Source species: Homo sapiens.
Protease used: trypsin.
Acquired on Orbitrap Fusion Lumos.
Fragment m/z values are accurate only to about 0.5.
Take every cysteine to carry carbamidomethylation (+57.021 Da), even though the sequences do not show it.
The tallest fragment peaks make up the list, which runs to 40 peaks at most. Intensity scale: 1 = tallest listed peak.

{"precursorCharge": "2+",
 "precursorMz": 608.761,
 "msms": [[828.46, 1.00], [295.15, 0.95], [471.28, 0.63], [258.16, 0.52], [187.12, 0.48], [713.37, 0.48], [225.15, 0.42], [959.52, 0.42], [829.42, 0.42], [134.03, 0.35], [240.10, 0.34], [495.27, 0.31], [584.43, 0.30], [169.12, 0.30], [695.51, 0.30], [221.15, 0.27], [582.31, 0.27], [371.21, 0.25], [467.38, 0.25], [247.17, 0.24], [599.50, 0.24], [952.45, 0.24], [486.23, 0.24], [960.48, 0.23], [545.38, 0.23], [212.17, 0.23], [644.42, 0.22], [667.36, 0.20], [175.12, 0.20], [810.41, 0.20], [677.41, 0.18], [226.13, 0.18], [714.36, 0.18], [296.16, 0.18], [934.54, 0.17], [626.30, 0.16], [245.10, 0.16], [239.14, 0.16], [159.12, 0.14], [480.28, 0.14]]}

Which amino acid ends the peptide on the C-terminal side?
It is aspartate (D).

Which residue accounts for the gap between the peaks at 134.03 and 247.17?
A difference of 113.14 is observed; it matches leucine or isoleucine (L/I), residue mass 113.08.

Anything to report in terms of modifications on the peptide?
None.

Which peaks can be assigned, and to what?
y1 (134.03) | a2 (159.12) | b2-H2O (169.12) | b2 (187.12) | b3-H2O (240.10) | y2 (247.17) | b3 (258.16) | b4-H2O (371.21) | y4 (471.28) | y8 2+ (480.28) | b5-H2O (486.23) | y5 (584.43) | y6 (713.37) | y6 iso1 (714.36) | y7-H2O (810.41) | y7 (828.46) | y7 iso1 (829.42) | b9-H2O (952.45) | y8 (959.52) | y8 iso1 (960.48)

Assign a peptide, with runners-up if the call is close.
EGAMDELHSLD 99%

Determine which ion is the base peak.
The identity of the m/z 828.46 peak is y7: the last 7 residues (DELHSLD), charge 1+.